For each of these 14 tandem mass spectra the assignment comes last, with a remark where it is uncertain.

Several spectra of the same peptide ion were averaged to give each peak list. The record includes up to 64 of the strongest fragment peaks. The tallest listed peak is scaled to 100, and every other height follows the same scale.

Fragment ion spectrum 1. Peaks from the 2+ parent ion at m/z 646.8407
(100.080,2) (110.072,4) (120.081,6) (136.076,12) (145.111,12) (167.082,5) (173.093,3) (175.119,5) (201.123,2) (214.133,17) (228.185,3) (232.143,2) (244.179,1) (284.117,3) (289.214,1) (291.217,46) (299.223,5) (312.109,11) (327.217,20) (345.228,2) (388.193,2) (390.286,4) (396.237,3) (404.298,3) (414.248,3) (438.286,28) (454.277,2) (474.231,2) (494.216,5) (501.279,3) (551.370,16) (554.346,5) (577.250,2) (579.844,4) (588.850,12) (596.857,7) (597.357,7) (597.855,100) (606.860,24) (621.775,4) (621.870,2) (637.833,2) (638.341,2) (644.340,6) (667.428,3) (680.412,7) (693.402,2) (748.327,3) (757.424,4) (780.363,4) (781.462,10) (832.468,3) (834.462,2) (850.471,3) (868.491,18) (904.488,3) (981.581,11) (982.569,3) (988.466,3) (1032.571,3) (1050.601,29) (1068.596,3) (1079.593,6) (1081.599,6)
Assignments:
120.081 imm. F
145.111 intact tag
201.123 int. LS
284.117 a1
291.217 y1
312.109 b1
327.217 b2-H3PO4
414.248 b3-H3PO4
438.286 y2
494.216 b3-H2O
551.370 y3
597.855 p-H3PO4++
637.833 p-H2O++
638.341 p-H2O++ M+1
644.340 b5-H3PO4
680.412 y4
757.424 b6-H3PO4
781.462 y5
868.491 y6
904.488 b7-H3PO4
981.581 y7
982.569 y7 M+1
Matches:
  [+144.1021]-S[+79.9663]LSTEIFK[+144.1021] [possible, 50%]
  [+144.1021]-S[+79.9663]LSTELFK[+144.1021] [possible, 50%]

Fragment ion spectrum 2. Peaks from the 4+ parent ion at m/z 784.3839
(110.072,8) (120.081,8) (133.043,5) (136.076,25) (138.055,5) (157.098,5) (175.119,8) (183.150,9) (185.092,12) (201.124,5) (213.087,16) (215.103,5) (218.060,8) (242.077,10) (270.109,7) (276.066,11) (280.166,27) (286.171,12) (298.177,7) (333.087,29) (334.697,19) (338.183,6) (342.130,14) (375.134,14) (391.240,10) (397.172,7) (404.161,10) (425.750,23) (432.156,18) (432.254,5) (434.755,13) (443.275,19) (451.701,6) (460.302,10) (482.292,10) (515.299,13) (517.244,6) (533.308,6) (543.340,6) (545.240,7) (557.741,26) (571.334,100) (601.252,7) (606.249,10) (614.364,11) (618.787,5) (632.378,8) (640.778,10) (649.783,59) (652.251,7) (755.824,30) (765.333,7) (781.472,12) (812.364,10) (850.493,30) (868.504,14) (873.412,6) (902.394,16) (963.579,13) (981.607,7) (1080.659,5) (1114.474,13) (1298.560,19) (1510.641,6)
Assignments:
110.072 imm. H
120.081 imm. F
133.043 imm. C(cam)
136.076 imm. Y
157.098 int. VG
175.119 y1
185.092 int. PS
201.124 int. LS
213.087 int. PD
215.103 int. DV
218.060 int. GC[+57.0215]
276.066 int. C[+57.0215]D
280.166 int. PLS-H2O
298.177 int. PLS
333.087 int. GC[+57.0215]D
375.134 int. C[+57.0215]DV
397.172 int. PDPS
432.156 int. VGC[+57.0215]D
443.275 b3
451.701 y6++
543.340 a4
557.741 y8++
571.334 b4
601.252 y9++
640.778 y10-H2O++
649.783 y10++
652.251 y4
755.824 y12++
765.333 y5
781.472 b6
812.364 y13++
850.493 b7-H2O
868.504 b7
902.394 y6
963.579 b8-H2O
1080.659 b9
1114.474 y8
1298.560 y10
1510.641 y12
Matches:
  [+144.1021]-VAQQPLSLVGC[+57.0215]DVLPDPSPDHLY[+79.9663]SFR [confident, 99%]
Mods: an iTRAQ 4-plex tag on the N-terminus, carbamidomethylation on C11 and phosphorylation on Y23
Chemical formula: C134[13C]3H213N35[15N]O44PS
Backbone bonds with an ion: 14 of 25

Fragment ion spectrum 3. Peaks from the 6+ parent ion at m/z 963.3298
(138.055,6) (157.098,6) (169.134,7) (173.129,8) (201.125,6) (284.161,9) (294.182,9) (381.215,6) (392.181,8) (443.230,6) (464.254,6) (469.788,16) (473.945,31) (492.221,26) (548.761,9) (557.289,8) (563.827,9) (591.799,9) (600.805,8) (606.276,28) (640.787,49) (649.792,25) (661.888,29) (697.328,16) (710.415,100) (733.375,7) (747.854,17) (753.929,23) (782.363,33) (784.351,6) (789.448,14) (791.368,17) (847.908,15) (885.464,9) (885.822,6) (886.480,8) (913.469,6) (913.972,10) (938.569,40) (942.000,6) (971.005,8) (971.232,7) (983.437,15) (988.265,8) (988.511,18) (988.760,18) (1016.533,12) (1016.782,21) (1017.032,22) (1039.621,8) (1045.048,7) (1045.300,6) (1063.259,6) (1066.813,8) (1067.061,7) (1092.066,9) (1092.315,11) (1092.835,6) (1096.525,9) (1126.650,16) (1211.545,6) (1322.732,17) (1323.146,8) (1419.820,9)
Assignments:
173.129 int. SL-CO
201.125 int. SL
284.161 int. PVS
294.182 int. PPV
381.215 int. SPPV
392.181 b5++
443.230 b7-H3PO4++
469.788 y7++
473.945 y12+++
492.221 b7++
548.761 b8++
557.289 b9-H3PO4++
563.827 y9++
600.805 b10-H3PO4++
606.276 b9++
640.787 b10-H2O++
649.792 b10++
661.888 y11++
697.328 b11-H2O++
710.415 y12++
747.854 b12-H2O++
753.929 y13++
789.448 y14++
791.368 b13-H2O++
847.908 b14-H2O++
885.464 b7-H3PO4
885.822 y25+++
886.480 b7-H3PO4 M+1
938.569 y7
983.437 b7
1039.621 y8
1063.259 y28+++
1096.525 b8
1126.650 y9
1211.545 b9
1419.820 y12
Matches:
  [+144.1021]-RS[+79.9663]SLDAEIDSLTSILADLEC[+57.0215]SSPYK[+144.1021]PRPPQGSASSIASPPVSTPVTGHK[+144.1021]R [possible, 50%]
  [+144.1021]-RSS[+79.9663]LDAEIDSLTSILADLEC[+57.0215]SSPYK[+144.1021]PRPPQGSASSIASPPVSTPVTGHK[+144.1021]R [possible, 40%]

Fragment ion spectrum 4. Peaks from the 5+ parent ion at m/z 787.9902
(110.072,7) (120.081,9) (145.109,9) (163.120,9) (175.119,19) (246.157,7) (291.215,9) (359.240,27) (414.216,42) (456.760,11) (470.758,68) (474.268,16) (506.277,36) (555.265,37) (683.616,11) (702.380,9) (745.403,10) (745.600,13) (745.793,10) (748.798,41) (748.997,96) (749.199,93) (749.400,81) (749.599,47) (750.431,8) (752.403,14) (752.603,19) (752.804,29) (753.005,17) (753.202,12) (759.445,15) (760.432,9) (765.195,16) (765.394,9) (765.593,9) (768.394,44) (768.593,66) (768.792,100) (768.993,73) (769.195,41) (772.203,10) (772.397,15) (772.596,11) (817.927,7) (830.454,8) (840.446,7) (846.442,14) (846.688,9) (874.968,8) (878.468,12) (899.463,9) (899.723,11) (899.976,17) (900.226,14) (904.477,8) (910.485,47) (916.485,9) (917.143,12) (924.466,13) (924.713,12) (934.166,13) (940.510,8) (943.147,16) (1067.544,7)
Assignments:
145.109 intact tag
175.119 y1
246.157 b1
359.240 y3
414.216 b7-H3PO4++
470.758 b8-H3PO4++
474.268 y4
506.277 b9-H3PO4++
555.265 b9++
702.380 y6
768.394 p-H3PO4^5
768.593 p-H3PO4^5 M+1
768.792 p-H3PO4^5 M+2
768.993 p-H3PO4^5 M+3
899.463 y8-H3PO4
924.466 b25+++
940.510 b8-H3PO4
943.147 y26+++
1067.544 y10-H3PO4
Matches:
  [+144.1021]-TGGQRNS[+79.9663]LAPGGPAC[+57.0215]LYVRPAAPVRPAQS[+79.9663]LDDLAR [possible, 55%]
  [+144.1021]-T[+79.9663]GGQRNSLAPGGPAC[+57.0215]LYVRPAAPVRPAQS[+79.9663]LDDLAR [unlikely, 20%]
  [+144.1021]-TGGQRNS[+79.9663]LAPGGPAC[+57.0215]LY[+79.9663]VRPAAPVRPAQSLDDLAR [unlikely, 5%]

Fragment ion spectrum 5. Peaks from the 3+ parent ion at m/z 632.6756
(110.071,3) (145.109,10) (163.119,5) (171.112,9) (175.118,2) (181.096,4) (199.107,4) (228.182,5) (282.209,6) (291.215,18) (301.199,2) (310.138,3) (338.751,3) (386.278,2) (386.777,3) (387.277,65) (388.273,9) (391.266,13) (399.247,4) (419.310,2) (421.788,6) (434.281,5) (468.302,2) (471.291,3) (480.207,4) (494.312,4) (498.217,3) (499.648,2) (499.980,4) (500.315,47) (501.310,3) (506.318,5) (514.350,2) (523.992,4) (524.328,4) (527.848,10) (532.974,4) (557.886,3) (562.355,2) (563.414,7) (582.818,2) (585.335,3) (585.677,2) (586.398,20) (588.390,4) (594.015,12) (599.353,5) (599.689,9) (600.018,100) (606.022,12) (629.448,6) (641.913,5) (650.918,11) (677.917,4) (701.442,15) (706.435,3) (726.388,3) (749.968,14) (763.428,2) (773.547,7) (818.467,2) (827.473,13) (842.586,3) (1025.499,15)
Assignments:
145.109 intact tag
282.209 y2++
291.215 y1
338.751 y3++
387.277 y4++
563.414 y2
600.018 p-H3PO4+++
650.918 y8-H2O++
701.442 y9-H3PO4++
773.547 y4
1025.499 b7-H3PO4
Matches:
  [+144.1021]-T[+79.9663]AT[+79.9663]FERIPLK[+144.1021]K[+144.1021] [confident, 99%]
Mods: an iTRAQ 4-plex tag on the N-terminus, phosphorylation on T1, phosphorylation on T3, an iTRAQ 4-plex tag on K10 and an iTRAQ 4-plex tag on K11
Chemical formula: C72[13C]9H140N19[15N]3O25P2
Backbone bonds with an ion: 4 of 10

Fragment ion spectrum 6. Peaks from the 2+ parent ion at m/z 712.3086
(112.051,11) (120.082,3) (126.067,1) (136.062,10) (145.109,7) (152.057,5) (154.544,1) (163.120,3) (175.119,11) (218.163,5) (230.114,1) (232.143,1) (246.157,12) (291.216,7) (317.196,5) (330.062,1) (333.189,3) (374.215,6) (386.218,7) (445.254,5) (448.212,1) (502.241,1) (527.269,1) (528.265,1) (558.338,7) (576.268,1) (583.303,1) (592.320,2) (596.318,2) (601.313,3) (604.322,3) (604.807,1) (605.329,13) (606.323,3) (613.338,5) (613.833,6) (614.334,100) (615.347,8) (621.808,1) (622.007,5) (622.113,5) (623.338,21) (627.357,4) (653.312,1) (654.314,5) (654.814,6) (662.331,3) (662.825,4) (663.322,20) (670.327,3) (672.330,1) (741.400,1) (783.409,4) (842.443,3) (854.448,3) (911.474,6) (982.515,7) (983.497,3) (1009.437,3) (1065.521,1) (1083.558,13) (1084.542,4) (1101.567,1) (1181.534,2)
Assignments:
145.109 intact tag
175.119 y1
218.163 a1
246.157 b1
317.196 b2
374.215 y3
386.218 b3-H3PO4
445.254 y4
558.338 y5
601.313 b5-H3PO4
627.357 y6-H3PO4
663.322 p-H3PO4++
741.400 y7-H3PO4
842.443 y8-H3PO4
1009.437 y9-H3PO4
Matches:
  [+144.1021]-TAS[+79.9663]TNS[+79.9663]IAQAR [probable, 95%]
Mods: an iTRAQ 4-plex tag on the N-terminus, phosphorylation on S3 and phosphorylation on S6
Chemical formula: C48[13C]3H92N17[15N]O25P2
Backbone bonds with an ion: 6 of 10

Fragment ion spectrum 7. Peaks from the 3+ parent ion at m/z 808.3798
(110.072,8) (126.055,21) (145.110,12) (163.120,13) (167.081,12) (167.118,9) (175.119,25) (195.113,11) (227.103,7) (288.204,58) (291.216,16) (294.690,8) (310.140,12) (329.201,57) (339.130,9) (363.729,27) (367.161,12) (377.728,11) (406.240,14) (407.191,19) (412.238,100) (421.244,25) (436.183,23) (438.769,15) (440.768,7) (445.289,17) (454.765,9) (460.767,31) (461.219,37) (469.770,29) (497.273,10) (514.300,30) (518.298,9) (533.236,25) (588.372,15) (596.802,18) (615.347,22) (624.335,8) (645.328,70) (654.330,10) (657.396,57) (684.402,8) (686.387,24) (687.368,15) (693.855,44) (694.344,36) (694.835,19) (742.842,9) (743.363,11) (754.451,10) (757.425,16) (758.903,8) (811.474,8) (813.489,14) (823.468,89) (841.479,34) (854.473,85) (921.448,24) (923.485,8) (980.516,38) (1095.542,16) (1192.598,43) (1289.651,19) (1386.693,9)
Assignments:
145.110 intact tag
167.118 int. PP-CO
175.119 y1
195.113 int. PP
227.103 int. PE
288.204 y2
294.690 b3++
310.140 int. PPD
329.201 b4-H3PO4++
367.161 int. PPDG
377.728 b5-H3PO4++
407.191 int. PPPD
421.244 b6-H3PO4++
469.770 b7-H3PO4++
497.273 y4-NH3
514.300 y4
518.298 b8-H3PO4++
588.372 b3
596.802 y12-H3PO4++
615.347 y5
624.335 b10-H3PO4++
645.328 y13-H3PO4++
657.396 b4-H3PO4
686.387 y6
693.855 y14-H3PO4++
742.842 y14++
754.451 b5-H3PO4
757.425 y7
841.479 b6-H3PO4
854.473 y8
921.448 b6-H2O
980.516 y10-H3PO4
1095.542 y11-H3PO4
1192.598 y12-H3PO4
1289.651 y13-H3PO4
1386.693 y14-H3PO4
Matches:
  [+144.1021]-GNK[+144.1021]S[+79.9663]PSPPPDGS[+79.9663]PAATPEIR [confident, 98%]
Mods: an iTRAQ 4-plex tag on the N-terminus, an iTRAQ 4-plex tag on K3, phosphorylation on S4 and phosphorylation on S12
Chemical formula: C92[13C]6H161N27[15N]2O38P2
Backbone bonds with an ion: 9 of 19

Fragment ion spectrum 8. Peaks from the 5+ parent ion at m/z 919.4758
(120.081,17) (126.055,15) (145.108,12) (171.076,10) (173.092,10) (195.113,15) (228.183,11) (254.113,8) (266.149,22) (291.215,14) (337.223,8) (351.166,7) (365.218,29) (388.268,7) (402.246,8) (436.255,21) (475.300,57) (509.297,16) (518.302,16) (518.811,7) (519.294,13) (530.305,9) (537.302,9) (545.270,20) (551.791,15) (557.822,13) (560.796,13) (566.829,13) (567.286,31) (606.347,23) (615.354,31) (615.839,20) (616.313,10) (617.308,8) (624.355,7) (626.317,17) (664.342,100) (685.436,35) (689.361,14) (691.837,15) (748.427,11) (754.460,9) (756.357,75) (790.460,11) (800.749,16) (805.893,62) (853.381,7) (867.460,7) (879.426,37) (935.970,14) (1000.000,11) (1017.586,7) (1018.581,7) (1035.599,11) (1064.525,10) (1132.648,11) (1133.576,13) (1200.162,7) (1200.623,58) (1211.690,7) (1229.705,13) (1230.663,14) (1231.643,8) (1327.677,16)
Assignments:
120.081 imm. F
145.108 intact tag
173.092 int. AT
195.113 int. PP
266.149 int. PPA
291.215 y1
365.218 int. PPAV
402.246 int. EK[+144.1021]
436.255 int. PPAVA
475.300 y3
518.302 y9-H3PO4++
518.811 y9-H3PO4++ M+1
530.305 int. QEK[+144.1021]
537.302 int. PPAVAT
551.791 b9-H2O++
560.796 b9++
566.829 y10-H3PO4++
567.286 y9++
615.354 y11-H3PO4++
617.308 b10-H2O++
626.317 b10++
664.342 y11++
685.436 y5
691.837 b11++
748.427 b5
754.460 y6-H3PO4
756.357 b12++
800.749 b18+++
805.893 b13++
879.426 b14++
935.970 b15++
1000.000 b16++
1035.599 y9-H3PO4
1064.525 b17++
1132.648 y10-H3PO4
1133.576 y9
1200.623 b18++
1229.705 y11-H3PO4
1327.677 y11
Matches:
  [+144.1021]-RQAFTPSSTMMEVFLQEK[+144.1021]PPAVATSTAAPPPPSS[+79.9663]PLPSK[+144.1021] [likely, 80%]
  [+144.1021]-RQAFTPSSTMMEVFLQEK[+144.1021]PPAVATSTAAPPPPS[+79.9663]SPLPSK[+144.1021] [unlikely, 5%]

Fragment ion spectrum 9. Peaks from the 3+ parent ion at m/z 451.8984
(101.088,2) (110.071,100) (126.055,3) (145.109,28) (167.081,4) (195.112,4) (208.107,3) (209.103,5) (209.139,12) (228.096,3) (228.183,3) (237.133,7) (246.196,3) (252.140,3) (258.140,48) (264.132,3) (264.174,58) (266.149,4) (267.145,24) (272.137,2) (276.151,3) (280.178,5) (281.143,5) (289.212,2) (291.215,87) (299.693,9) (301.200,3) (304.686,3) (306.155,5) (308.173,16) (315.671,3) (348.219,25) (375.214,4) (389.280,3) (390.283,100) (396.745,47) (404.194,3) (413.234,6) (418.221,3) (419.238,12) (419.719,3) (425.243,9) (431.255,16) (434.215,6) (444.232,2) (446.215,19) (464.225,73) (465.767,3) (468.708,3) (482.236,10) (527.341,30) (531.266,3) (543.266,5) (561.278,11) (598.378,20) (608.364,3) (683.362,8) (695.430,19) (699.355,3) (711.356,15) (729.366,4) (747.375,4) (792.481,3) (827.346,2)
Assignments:
110.071 imm. H
145.109 intact tag
195.112 int. PP
209.103 int. AH
209.139 int. HV-CO
237.133 int. HV
264.174 y3++
266.149 int. PPA
280.178 a1
291.215 y1
299.693 y4++
306.155 int. PAH
308.173 b1
348.219 y5++
390.283 y2
396.745 y6++
419.238 p-H3PO4+++
431.255 y7-H3PO4++
464.225 b3-H3PO4
527.341 y3
561.278 b4-H3PO4
598.378 y4
695.430 y5
729.366 b6-H3PO4
792.481 y6
827.346 b6
Matches:
  [+144.1021]-YSS[+79.9663]PPAHVK[+144.1021] [probable, 95%]
Mods: an iTRAQ 4-plex tag on the N-terminus, phosphorylation on S3 and an iTRAQ 4-plex tag on K9
Chemical formula: C53[13C]6H93N14[15N]2O18P
Backbone bonds with an ion: 7 of 8

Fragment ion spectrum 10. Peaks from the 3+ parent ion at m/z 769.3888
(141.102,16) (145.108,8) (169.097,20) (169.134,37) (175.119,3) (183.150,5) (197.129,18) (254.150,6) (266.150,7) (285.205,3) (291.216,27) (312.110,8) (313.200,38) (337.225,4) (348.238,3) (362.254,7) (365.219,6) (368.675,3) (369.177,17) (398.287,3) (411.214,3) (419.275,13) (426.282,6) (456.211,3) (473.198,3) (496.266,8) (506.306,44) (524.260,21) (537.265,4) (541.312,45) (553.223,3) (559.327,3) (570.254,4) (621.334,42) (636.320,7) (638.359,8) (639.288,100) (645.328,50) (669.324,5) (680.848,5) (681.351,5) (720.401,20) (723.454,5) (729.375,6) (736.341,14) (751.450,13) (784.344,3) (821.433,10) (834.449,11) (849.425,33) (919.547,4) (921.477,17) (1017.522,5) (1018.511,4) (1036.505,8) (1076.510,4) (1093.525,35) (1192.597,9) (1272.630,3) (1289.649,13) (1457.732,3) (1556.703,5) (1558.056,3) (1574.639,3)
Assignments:
141.102 int. PA-CO
145.108 intact tag
169.097 int. PA
169.134 int. PV-CO
197.129 int. PV
254.150 int. PVG
266.150 int. PAP
291.216 y1
312.110 b1
313.200 b2-H3PO4
362.254 y2
365.219 int. PAPV
369.177 int. PVGD
419.275 y3
426.282 b3-H3PO4
456.211 int. PVGDS
496.266 a3
506.306 y4
524.260 b3
537.265 int. PAPVGD
541.312 b4-H3PO4
570.254 int. PVGDSN
621.334 y5
636.320 y12-H2O++
638.359 b5-H3PO4
639.288 b4
645.328 y12++
680.848 y13++
681.351 y13++ M+1
720.401 y6
729.375 y14++
736.341 b5
751.450 b6-H3PO4
821.433 a6
834.449 y7
849.425 b6
919.547 b8-H3PO4
921.477 y8
1017.522 b8
1018.511 b8 M+1
1036.505 y9
1093.525 y10
1192.597 y11
1272.630 y12-NH3
1289.649 y12
1457.732 y14
Matches:
  [+144.1021]-S[+79.9663]VIDPIPAPVGDSNVDSGAK[+144.1021] [confident, 99%]
Mods: an iTRAQ 4-plex tag on the N-terminus, phosphorylation on S1 and an iTRAQ 4-plex tag on K20
Chemical formula: C91[13C]6H161N24[15N]2O36P
Backbone bonds with an ion: 18 of 19

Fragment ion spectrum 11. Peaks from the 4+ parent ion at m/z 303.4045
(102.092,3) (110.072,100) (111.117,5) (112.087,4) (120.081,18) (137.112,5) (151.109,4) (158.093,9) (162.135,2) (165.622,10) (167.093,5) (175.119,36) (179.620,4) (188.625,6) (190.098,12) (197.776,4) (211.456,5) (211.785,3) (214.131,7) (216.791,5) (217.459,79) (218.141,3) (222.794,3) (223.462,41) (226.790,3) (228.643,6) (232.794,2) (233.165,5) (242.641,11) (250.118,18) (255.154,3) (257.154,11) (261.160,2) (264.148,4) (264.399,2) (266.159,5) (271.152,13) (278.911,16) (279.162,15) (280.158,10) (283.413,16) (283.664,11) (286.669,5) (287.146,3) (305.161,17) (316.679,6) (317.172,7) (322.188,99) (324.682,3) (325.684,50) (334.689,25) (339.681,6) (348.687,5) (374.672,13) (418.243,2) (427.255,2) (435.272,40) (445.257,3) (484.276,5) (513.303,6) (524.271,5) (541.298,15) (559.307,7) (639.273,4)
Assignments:
110.072 imm. H
112.087 imm. R-NH3
120.081 imm. F
151.109 b1++
158.093 y1-NH3
175.119 y1
179.620 b2++
214.131 b3-H3PO4++
218.141 y3++
233.165 int. IF-CO
242.641 b4-H3PO4++
261.160 int. IF
271.152 b5-H3PO4++
278.911 p-H3PO4++++
279.162 p-H3PO4++++ M+1
286.669 y4++
305.161 y2-NH3
322.188 y2
339.681 b6-H3PO4++
418.243 y3-NH3
427.255 b3-H3PO4
435.272 y3
484.276 b4-H3PO4
541.298 b5-H3PO4
639.273 b5
Matches:
  [+144.1021]-RGS[+79.9663]GGHIFR [confident, 99%]
Mods: an iTRAQ 4-plex tag on the N-terminus and phosphorylation on S3
Chemical formula: C46[13C]3H80N18[15N]O15P
Backbone bonds with an ion: 6 of 8

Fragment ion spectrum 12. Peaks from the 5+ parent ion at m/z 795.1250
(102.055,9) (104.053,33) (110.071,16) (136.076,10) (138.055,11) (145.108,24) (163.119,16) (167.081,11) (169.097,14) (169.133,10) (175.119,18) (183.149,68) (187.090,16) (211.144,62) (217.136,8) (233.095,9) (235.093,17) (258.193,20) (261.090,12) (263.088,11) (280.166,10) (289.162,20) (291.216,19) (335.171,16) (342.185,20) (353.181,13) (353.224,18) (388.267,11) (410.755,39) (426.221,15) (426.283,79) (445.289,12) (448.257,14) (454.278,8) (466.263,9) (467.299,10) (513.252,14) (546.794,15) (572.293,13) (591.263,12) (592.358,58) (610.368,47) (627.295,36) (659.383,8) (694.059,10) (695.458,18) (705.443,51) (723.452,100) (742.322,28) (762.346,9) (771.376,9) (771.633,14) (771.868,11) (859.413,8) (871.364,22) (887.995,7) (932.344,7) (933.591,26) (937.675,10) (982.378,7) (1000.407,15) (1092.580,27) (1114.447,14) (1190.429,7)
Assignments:
102.055 imm. E
104.053 imm. M
110.071 imm. H
145.108 intact tag
169.097 int. PA
175.119 y1
183.149 int. LP-CO
211.144 int. LP
233.095 int. ME-CO
235.093 int. MM-CO
258.193 b1
261.090 int. ME
263.088 int. MM
289.162 y2
342.185 int. PLM
353.181 int. PAPS
426.221 y3
426.283 b3
466.263 int. PAPSL
513.252 y4
592.358 b5-H2O
610.368 b5
627.295 y5
695.458 a6
705.443 b6-H2O
723.452 b6
742.322 y6
871.364 y7
933.591 b8
1000.407 y8
1114.447 y9
Matches:
  [+144.1021]-LPAPSLPLMMEGNGNGHEHC[+57.0215]S[+79.9663]DC[+57.0215]ENEEDNSHNR [probable, 90%]
Mods: an iTRAQ 4-plex tag on the N-terminus, carbamidomethylation on C20, phosphorylation on S21 and carbamidomethylation on C23
Chemical formula: C152[13C]3H240N50[15N]O62PS4
Backbone bonds with an ion: 14 of 32

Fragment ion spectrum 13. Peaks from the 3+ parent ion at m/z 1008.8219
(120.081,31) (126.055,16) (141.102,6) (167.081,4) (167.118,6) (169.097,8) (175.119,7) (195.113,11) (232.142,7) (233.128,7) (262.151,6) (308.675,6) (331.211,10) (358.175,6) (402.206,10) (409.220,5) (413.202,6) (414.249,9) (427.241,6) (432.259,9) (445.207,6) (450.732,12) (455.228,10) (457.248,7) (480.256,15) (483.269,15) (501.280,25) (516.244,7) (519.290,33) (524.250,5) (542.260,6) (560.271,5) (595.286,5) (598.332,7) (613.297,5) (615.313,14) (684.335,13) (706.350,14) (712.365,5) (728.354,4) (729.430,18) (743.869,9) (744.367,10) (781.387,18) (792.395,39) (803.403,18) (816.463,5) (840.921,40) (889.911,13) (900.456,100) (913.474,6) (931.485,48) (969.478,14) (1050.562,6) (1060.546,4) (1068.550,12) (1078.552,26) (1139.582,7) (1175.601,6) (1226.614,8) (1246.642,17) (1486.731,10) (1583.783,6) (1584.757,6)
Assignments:
120.081 imm. F
141.102 int. PA-CO
167.118 int. PP-CO
169.097 int. PA
175.119 y1
195.113 int. PP
232.142 b1
262.151 y2
331.211 b2
358.175 int. PPY
402.206 y7++
409.220 y3
413.202 int. PISD
414.249 b3-H2O
432.259 b3
445.207 int. PPYS
450.732 y8++
455.228 int. PPPY
480.256 y4
501.280 b4-H2O
516.244 int. PPYSA
519.290 b4
542.260 int. PPPYS
560.271 int. PISDF
598.332 b5-H2O
613.297 int. PPPYSA
615.313 int. PPYSAV
706.350 y6
729.430 b6
743.869 y14-H3PO4++
744.367 y14-H3PO4++ M+1
792.395 y15-H3PO4++
803.403 y7
816.463 b7
840.921 y16-H3PO4++
889.911 y16++
900.456 y8
913.474 b8-H2O
931.485 b8
969.478 y9-H3PO4
1050.562 a9
1060.546 b9-H2O
1068.550 y10-H3PO4
1078.552 b9
1139.582 y11-H3PO4
1175.601 b10
1226.614 y12-H3PO4
1246.642 b11
1486.731 y14-H3PO4
1583.783 y15-H3PO4
Matches:
  [+144.1021]-SVTSPISDFPAPPPYSAVS[+79.9663]PPPEAFSR [confident, 99%]
Mods: an iTRAQ 4-plex tag on the N-terminus and phosphorylation on S19
Chemical formula: C133[13C]3H203N31[15N]O44P
Backbone bonds with an ion: 17 of 26

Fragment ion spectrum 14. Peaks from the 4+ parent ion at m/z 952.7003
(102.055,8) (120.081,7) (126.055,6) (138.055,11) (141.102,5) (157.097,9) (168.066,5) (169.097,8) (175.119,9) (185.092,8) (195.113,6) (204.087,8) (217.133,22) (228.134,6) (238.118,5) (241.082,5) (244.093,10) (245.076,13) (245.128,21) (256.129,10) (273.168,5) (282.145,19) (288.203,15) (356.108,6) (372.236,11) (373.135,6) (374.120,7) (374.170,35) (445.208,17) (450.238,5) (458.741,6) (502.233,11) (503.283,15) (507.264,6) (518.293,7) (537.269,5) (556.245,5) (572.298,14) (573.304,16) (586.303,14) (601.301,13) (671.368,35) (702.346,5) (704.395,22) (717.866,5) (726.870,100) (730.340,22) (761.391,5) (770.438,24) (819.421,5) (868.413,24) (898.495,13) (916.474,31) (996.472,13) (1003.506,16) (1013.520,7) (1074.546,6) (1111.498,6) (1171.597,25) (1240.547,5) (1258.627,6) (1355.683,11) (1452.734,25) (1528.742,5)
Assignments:
102.055 imm. E
120.081 imm. F
141.102 int. PA-CO
157.097 int. GV
169.097 int. PA
175.119 y1
185.092 int. PS
195.113 int. PP
217.133 int. PF-CO
228.134 int. VQ
238.118 int. SPA-H2O
244.093 int. QD
245.076 int. DE
245.128 int. PF
256.129 int. SPA
273.168 b1
282.145 int. PPS
288.203 y2
356.108 int. DEE-H2O
372.236 b2
373.135 int. QDE
374.120 int. DEE
374.170 int. PFE
445.208 int. PFEA
450.238 int. PPSPA
458.741 y8++
502.233 int. PFEAG
503.283 b3
518.293 y4
537.269 int. PPSPAS
572.298 b4-H3PO4
586.303 y11++
601.301 int. PFEAGV
671.368 b5-H3PO4
704.395 y6
717.866 y14-H2O++
726.870 y14++
770.438 b6-H3PO4
819.421 y7
868.413 b6
898.495 b7-H3PO4
916.474 y8
996.472 b7
1003.506 y9
1013.520 b8-H3PO4
1074.546 y10
1111.498 b8
1171.597 y11
1240.547 b9
1258.627 y12
1355.683 y13
1452.734 y14
1528.742 b13-H3PO4
Matches:
  [+144.1021]-QVMS[+79.9663]VVQDEESGLPFEAGVEPPSPASPDSVTELR [confident, 99%]
Mods: an iTRAQ 4-plex tag on the N-terminus and phosphorylation on S4
Chemical formula: C158[13C]3H256N40[15N]O61PS
Backbone bonds with an ion: 19 of 33

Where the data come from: organism=Mus musculus. Note that fragmentation was by HCD.